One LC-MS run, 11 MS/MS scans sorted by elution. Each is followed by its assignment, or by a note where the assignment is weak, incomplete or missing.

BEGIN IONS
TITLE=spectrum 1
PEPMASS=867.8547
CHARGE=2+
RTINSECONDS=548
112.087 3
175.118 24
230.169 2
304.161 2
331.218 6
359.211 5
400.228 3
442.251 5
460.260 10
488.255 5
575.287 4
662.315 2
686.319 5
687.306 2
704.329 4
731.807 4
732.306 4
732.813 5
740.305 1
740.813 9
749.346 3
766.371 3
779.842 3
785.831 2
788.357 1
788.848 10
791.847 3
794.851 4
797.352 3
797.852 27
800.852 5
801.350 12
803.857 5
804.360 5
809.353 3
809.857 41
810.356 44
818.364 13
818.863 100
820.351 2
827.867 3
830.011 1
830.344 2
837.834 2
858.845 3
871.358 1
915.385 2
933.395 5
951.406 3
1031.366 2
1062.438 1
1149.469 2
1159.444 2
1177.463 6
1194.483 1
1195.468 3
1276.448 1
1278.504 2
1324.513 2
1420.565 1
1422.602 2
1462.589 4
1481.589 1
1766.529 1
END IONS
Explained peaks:
175.118	y1
331.218	y2
460.260	y3
704.329	y5
359.211	b1
488.255	b2
575.287	b3
662.315	b4
749.346	b5
1031.366	b7
442.251	y3-H2O
686.319	y5-H2O
687.306	y5-NH3
801.350	y6-H2O
1149.469	y10-H3PO4
1278.504	y11-H3PO4
818.364	b6-H3PO4
933.395	b7-H3PO4
1062.438	b8-H3PO4
1177.463	b9-H3PO4
1462.589	b11-H3PO4
731.807	b11-H3PO4++
818.863	prec-H3PO4++
858.845	prec-H2O++
112.087	Imm-R-NH3
230.169	cleaved tag
732.306	b11-H3PO4++ 13C
732.813	b11-H3PO4++ 13C2
Matches:
1) [+229.1629]-EESSSS[+79.9663]DEDERR 0.95
Share of listed intensity explained: 54% | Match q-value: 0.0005 | Neutral mass: 1733.695 Da

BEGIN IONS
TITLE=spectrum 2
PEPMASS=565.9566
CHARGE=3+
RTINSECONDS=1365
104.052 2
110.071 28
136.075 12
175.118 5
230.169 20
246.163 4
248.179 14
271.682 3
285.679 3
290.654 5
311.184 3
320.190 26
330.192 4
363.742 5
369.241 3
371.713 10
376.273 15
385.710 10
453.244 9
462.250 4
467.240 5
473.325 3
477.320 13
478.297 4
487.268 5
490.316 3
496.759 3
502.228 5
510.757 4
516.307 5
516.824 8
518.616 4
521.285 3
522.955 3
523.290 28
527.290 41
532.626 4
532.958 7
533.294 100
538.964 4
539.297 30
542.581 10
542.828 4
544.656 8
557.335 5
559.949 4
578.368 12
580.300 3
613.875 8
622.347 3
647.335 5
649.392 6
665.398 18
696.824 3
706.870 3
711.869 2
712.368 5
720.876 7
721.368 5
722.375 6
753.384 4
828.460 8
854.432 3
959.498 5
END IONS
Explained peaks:
376.273	y1
477.320	y2
578.368	y3
665.398	y4
828.460	y5
959.498	y6
285.679	b3++
320.190	b4-H3PO4++
385.710	b5-H3PO4++
467.240	b6-H3PO4++
510.757	b7-H3PO4++
533.294	prec-H3PO4+++
559.949	prec-H2O+++
104.052	Imm-M
136.075	Imm-Y
230.169	cleaved tag
Matches:
1) [+229.1629]-RPSS[+79.9663]MYSTTK[+229.1629] 0.95
2) [+229.1629]-RPS[+79.9663]SMYSTTK[+229.1629] 0.05
These differ only in where the modification sits.
Share of listed intensity explained: 43% | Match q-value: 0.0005 | Neutral mass: 1694.848 Da

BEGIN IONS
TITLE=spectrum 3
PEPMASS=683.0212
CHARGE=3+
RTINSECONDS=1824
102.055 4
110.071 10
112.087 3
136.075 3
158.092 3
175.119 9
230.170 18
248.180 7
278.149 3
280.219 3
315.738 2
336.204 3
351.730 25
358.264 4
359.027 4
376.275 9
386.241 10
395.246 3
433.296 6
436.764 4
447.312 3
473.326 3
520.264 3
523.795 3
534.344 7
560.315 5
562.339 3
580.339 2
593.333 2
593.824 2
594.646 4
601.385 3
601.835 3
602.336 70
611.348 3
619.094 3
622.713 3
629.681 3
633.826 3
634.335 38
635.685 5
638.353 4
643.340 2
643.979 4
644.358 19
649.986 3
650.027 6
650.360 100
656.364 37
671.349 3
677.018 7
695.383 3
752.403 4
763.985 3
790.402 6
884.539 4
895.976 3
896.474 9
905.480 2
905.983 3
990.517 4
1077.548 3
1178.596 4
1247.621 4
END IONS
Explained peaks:
175.119	y1
560.315	y5
790.402	y7
990.517	y9
1077.548	y10
1178.596	y11
351.730	b2++
158.092	y1-NH3
671.349	y6-H2O
1247.621	y12-H3PO4
386.241	b3-H3PO4++
436.764	b4-H3PO4++
520.264	b5-H2O++
523.795	b6-H3PO4++
580.339	b7-H3PO4++
695.383	b9-H3PO4++
752.403	b10-H3PO4++
650.360	prec-H3PO4+++
677.018	prec-H2O+++
102.055	Imm-E
112.087	Imm-R-NH3
230.170	cleaved tag
Matches:
1) [+229.1629]-K[+229.1629]DS[+79.9663]TSSLTENLTGR 0.98
Share of listed intensity explained: 42% | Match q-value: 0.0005 | Neutral mass: 2046.042 Da

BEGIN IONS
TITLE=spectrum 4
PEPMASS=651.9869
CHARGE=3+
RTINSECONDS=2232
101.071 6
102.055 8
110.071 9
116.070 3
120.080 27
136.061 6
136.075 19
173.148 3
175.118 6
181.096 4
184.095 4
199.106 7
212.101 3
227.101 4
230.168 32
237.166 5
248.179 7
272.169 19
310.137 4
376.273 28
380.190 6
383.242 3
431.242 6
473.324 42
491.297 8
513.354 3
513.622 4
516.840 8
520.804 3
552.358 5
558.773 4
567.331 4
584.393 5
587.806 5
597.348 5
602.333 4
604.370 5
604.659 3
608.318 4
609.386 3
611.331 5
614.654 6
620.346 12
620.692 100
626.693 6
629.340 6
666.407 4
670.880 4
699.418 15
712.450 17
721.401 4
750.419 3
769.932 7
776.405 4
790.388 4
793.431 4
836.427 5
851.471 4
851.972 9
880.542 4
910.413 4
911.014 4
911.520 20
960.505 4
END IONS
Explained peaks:
376.273	y1
473.324	y2
237.166	y2++
910.413	b6
101.071	Imm-Q
136.075	Imm-Y
230.168	cleaved tag
Matches:
1) [+229.1629]-SVM[+15.9949]MDTYQS[+79.9663]LPK[+229.1629] 0.40
2) [+229.1629]-SVMM[+15.9949]DTYQS[+79.9663]LPK[+229.1629] 0.35
3) [+229.1629]-SVMM[+15.9949]DTY[+79.9663]QSLPK[+229.1629] 0.10
4) something unlisted 0.15
These differ only in where the modification sits.
Neutral mass: 1952.939 Da

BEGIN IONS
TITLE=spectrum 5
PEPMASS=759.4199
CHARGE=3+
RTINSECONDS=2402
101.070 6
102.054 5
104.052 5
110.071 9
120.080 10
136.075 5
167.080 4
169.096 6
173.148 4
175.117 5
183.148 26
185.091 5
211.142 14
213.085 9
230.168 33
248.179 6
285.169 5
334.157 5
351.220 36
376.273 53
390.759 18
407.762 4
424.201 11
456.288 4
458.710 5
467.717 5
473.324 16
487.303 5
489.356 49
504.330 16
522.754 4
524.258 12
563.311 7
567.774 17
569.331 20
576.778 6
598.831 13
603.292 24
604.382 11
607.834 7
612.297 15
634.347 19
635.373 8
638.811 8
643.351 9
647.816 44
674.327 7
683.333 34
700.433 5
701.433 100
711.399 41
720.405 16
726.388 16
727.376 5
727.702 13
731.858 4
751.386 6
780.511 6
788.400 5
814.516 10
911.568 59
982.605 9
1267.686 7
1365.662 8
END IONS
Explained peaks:
376.273	y1
489.356	y2
604.382	y3
701.433	y4
351.220	y4++
814.516	y5
407.762	y5++
911.568	y6
456.288	y6++
982.605	y7
334.157	b3++
576.778	b8++
612.297	b9++
647.816	b10++
1365.662	b11
683.333	b11++
731.858	b12++
788.400	b13++
569.331	b3-H3PO4
285.169	b3-H3PO4++
424.201	b5-H2O++
467.717	b6-H2O++
524.258	b7-H2O++
567.774	b8-H2O++
563.311	b9-H3PO4++
603.292	b9-H2O++
598.831	b10-H3PO4++
638.811	b10-H2O++
1267.686	b11-H3PO4
634.347	b11-H3PO4++
674.327	b11-H2O++
169.096	int(AP)
183.148	int(PL-CO)
185.091	int(PD-CO)
211.142	int(PL)
213.085	int(PD)
230.168	cleaved tag
Matches:
1) [+229.1629]-NRS[+79.9663]PTSLSAAAPLPDLK[+229.1629] 0.98
Share of listed intensity explained: 74% | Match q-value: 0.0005 | Neutral mass: 2275.238 Da

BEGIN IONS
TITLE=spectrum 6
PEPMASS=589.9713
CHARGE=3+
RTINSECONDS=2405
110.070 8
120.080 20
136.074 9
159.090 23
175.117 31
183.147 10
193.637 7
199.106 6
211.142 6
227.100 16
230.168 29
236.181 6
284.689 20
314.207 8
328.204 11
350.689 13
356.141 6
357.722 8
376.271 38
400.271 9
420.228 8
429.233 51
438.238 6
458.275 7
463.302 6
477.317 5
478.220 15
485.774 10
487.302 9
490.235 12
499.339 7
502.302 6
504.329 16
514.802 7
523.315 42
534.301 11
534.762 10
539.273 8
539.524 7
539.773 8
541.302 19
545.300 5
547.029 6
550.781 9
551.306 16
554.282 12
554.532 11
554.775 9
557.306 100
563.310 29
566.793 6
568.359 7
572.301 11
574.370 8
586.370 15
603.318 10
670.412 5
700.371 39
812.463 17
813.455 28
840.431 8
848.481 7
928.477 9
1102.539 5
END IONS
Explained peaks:
175.117	y1
490.235	y3
603.318	y4
700.371	y5
350.689	y5++
813.455	y6
928.477	y7
1102.539	y9
193.637	b1++
478.220	b6++
534.762	b7++
284.689	b3-H3PO4++
328.204	b4-H3PO4++
429.233	b6-H3PO4++
485.774	b7-H3PO4++
534.301	b8-H3PO4++
557.306	prec-H3PO4+++
183.147	int(LP-CO)
211.142	int(LP)
159.090	Imm-W
230.168	cleaved tag
Matches:
1) [+229.1629]-RLS[+79.9663]SSDLPLWER 0.98
Share of listed intensity explained: 49% | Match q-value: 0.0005 | Neutral mass: 1766.892 Da

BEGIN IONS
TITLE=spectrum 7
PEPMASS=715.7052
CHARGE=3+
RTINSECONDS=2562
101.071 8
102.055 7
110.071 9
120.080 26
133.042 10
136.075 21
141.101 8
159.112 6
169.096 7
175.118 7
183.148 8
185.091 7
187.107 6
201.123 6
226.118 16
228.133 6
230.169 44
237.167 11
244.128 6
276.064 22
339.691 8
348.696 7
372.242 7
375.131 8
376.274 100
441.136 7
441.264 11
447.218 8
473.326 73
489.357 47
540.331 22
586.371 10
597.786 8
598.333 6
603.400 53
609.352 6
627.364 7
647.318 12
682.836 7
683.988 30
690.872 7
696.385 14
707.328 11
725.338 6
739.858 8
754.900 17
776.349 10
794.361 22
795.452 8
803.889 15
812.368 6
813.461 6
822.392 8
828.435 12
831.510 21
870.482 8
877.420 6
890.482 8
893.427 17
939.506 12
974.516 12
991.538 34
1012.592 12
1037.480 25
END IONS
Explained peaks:
376.274	y1
489.357	y2
603.400	y3
831.510	y5
991.538	y6
372.242	b2
725.338	b5
812.368	b6
586.371	y3-NH3
974.516	y6-NH3
441.264	b3-H3PO4
540.331	b4-H3PO4
627.364	b5-H3PO4
707.328	b5-H2O
794.361	b6-H2O
813.461	b7-H3PO4
893.427	b7-H2O
870.482	b8-H3PO4
1037.480	b9-H2O
159.112	int(VS-CO)
169.096	int(VS-H2O)
187.107	int(VS)
226.118	int(SVG-H2O)
228.133	int(LN)
244.128	int(SVG)
276.064	int(C[+57.0215]D)
375.131	int(VC[+57.0215]D)
441.136	int(S[+79.9663]VSS)
133.042	Imm-C(cam)
230.169	cleaved tag
Matches:
1) [+229.1629]-AAS[+79.9663]VSSVGSVC[+57.0215]DLNLK[+229.1629] 0.99
Share of listed intensity explained: 57% | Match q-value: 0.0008 | Neutral mass: 2144.094 Da

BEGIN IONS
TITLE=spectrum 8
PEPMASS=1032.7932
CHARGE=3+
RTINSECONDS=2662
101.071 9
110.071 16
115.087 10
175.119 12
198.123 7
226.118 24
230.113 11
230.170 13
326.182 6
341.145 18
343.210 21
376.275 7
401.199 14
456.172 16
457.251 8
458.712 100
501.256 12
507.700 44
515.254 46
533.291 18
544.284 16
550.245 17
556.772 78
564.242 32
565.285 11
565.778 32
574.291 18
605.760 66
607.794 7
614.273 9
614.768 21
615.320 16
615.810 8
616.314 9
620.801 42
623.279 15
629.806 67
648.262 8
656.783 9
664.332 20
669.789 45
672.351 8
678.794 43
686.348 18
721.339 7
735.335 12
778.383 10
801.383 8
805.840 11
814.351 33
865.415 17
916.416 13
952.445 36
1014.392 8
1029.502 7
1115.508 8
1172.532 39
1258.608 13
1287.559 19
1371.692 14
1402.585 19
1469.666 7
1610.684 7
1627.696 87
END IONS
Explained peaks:
175.119	y1
343.210	y3
457.251	y4
544.284	y5
615.320	y6
778.383	y7
865.415	y8
952.445	y9
1115.508	y10
1172.532	y11
1287.559	y12
1402.585	y13
1627.696	y15
814.351	y15++
1014.392	b6
507.700	b6++
564.242	b7++
614.768	b8++
678.794	b9++
1469.666	b10
735.335	b10++
326.182	y3-NH3
805.840	y15-NH3++
533.291	b3-H3PO4
664.332	b4-H3PO4
801.383	b5-H3PO4
401.199	b5-H3PO4++
916.416	b6-H3PO4
458.712	b6-H3PO4++
1029.502	b7-H3PO4
515.254	b7-H3PO4++
565.778	b8-H3PO4++
605.760	b8-H2O++
1258.608	b9-H3PO4
629.806	b9-H3PO4++
669.789	b9-H2O++
1371.692	b10-H3PO4
686.348	b10-H3PO4++
198.123	int(PQ-CO)
226.118	int(PQ)
230.113	int(TQ)
341.145	int(PQD)
456.172	int(PQDD)
101.071	Imm-Q
110.071	Imm-H
230.170	cleaved tag
Matches:
1) [+229.1629]-S[+79.9663]FSMHDLTQIPQDDGYSSYASNPAR 0.80
2) [+229.1629]-SFS[+79.9663]MHDLTQIPQDDGYSSYASNPAR 0.20
These differ only in where the modification sits.
Neutral mass: 3095.358 Da

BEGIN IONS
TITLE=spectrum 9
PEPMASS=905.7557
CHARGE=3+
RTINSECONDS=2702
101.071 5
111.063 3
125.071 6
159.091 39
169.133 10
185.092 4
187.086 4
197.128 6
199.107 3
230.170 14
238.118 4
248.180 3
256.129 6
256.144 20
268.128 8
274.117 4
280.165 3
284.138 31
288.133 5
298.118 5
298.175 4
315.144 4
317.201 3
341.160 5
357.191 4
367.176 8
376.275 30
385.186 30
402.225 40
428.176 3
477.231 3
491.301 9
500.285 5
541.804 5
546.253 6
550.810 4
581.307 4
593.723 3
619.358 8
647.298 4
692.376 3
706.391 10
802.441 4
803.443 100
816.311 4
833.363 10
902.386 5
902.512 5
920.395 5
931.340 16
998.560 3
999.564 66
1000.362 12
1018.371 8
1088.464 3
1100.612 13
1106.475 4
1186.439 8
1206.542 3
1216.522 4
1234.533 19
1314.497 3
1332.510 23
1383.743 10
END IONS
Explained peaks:
376.275	y1
491.301	y2
619.358	y3
706.391	y4
803.443	y5
402.225	y5++
902.512	y6
999.564	y7
500.285	y7++
1100.612	y8
550.810	y8++
1383.743	y10
692.376	y10++
317.201	b1
477.231	b2
816.311	b5
931.340	b6
1018.371	b7
1332.510	b9
541.804	y8-H2O++
546.253	b3-H3PO4
647.298	b4-H3PO4
833.363	b6-H3PO4
920.395	b7-H3PO4
1000.362	b7-H2O
1106.475	b8-H3PO4
1186.439	b8-H2O
1234.533	b9-H3PO4
1314.497	b9-H2O
169.133	int(PV-CO)
185.092	int(PS)
197.128	int(PV)
199.107	int(TP)
256.144	int(PW-CO)
274.117	int(SW)
280.165	int(TPV-H2O)
284.138	int(PW)
288.133	int(WT)
298.175	int(TPV)
315.144	int(WQ)
367.176	int(PWT-H2O)
385.186	int(PWT)
428.176	int(PSQD)
581.307	int(PWTPV)
101.071	Imm-Q
159.091	Imm-W
230.170	cleaved tag
Matches:
1) [+229.1629]-SC[+57.0215]S[+79.9663]TADSWQPWTPVPSQDK[+229.1629] 0.90
2) [+229.1629]-SC[+57.0215]ST[+79.9663]ADSWQPWTPVPSQDK[+229.1629] 0.10
These differ only in where the modification sits.
Share of listed intensity explained: 90% | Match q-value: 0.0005 | Neutral mass: 2714.245 Da

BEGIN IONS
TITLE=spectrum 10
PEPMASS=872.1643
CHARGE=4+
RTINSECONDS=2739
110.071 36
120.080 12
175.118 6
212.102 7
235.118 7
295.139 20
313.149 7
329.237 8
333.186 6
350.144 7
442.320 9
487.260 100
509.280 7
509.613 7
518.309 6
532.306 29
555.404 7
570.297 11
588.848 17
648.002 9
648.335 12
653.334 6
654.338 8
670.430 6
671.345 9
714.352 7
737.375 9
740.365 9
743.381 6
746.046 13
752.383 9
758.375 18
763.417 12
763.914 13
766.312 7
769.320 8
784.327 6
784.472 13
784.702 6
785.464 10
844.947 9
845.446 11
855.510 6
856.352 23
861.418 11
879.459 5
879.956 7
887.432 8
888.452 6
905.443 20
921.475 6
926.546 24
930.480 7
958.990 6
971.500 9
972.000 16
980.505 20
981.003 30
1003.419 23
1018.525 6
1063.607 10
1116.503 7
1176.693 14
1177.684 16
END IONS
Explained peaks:
175.118	y1
333.186	y3
487.260	y5
769.320	y7
856.352	y8
1003.419	y9
1116.503	y10
329.237	b1
442.320	b2
555.404	b3
784.472	b5
855.510	b6
926.546	b7
1063.607	b8
532.306	b8++
1176.693	b9
588.848	b9++
763.417	b12++
509.280	b12+++
844.947	b13++
570.297	y6-H3PO4
671.345	y7-H3PO4
758.375	y8-H3PO4
905.443	y9-H3PO4
1018.525	y10-H3PO4
879.459	b14-H3PO4++
980.505	b16-H3PO4++
212.102	int(PGG)
235.118	int(PH)
313.149	int(TPGG)
350.144	int(PHD)
110.071	Imm-H
120.080	Imm-F
509.613	b12+++ 13C
763.914	b12++ 13C
845.446	b13++ 13C
879.956	b14-H3PO4++ 13C
981.003	b16-H3PO4++ 13C
Matches:
1) [+229.1629]-VILNDAAHLPHDYS[+79.9663]TTPGGTLFSTT[+79.9663]PGGTR 0.45
2) [+229.1629]-VILNDAAHLPHDYSTT[+79.9663]PGGTLFSTT[+79.9663]PGGTR 0.40
3) [+229.1629]-VILNDAAHLPHDYST[+79.9663]TPGGTLFSTT[+79.9663]PGGTR 0.05
These differ only in where the modification sits.
Neutral mass: 3484.628 Da

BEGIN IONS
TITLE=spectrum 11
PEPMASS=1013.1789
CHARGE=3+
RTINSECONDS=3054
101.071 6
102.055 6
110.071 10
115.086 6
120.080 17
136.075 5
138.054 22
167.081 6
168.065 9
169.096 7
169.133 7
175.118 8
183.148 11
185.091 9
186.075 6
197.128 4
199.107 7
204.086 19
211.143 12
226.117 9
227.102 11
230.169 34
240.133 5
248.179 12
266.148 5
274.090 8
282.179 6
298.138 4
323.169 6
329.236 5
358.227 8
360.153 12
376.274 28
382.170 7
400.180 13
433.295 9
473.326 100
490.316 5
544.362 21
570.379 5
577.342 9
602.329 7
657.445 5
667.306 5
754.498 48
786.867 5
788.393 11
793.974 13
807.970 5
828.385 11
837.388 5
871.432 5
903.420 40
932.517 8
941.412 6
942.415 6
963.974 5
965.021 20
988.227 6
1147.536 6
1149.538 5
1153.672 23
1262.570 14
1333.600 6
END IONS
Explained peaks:
376.274	y1
473.326	y2
544.362	y3
657.445	y4
754.498	y5
1153.672	y9
577.342	y9++
329.236	b1
602.329	b4
788.393	b6
903.420	b7
1147.536	b9
1262.570	b10
1333.600	b11
167.081	int(PS-H2O)
169.096	int(AP)
183.148	int(LP-CO)
185.091	int(PS)
211.143	int(LP)
226.117	int(QP)
282.179	int(PLA)
360.153	int(DPF)
400.180	int(PSSQ)
101.071	Imm-Q
120.080	Imm-F
230.169	cleaved tag
Matches:
1) [+229.1629]-VSADADDPFDALS[+79.9663]GTLPSSQPLAPK[+229.1629] 0.90
2) [+229.1629]-VSADADDPFDALSGT[+79.9663]LPSSQPLAPK[+229.1629] 0.10
These differ only in where the modification sits.
Share of listed intensity explained: 61% | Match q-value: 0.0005 | Neutral mass: 3036.515 Da

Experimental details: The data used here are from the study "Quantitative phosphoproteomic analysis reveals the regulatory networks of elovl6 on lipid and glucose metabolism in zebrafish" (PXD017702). The origin of the sample is Danio rerio. The study asks how loss of the fatty acid elongase elovl6 rewires lipid and glucose metabolism in zebrafish liver. Livers of wild-type and elovl6 knockout fish (three fish pooled per sample, three samples per genotype) were analysed by transcriptomics, TMT proteomics and TMT phosphoproteomics. These runs are high-pH fractions of one TMT-labelled, phosphopeptide-enriched pool holding both genotypes. Conditions of this sample: material: liver; extract: IMAC phosphopeptide enrichment; tmt mix: wild type and elovl6 knockout livers. Enzyme: trypsin. Note that the data were acquired on Q Exactive Plus with HCD fragmentation.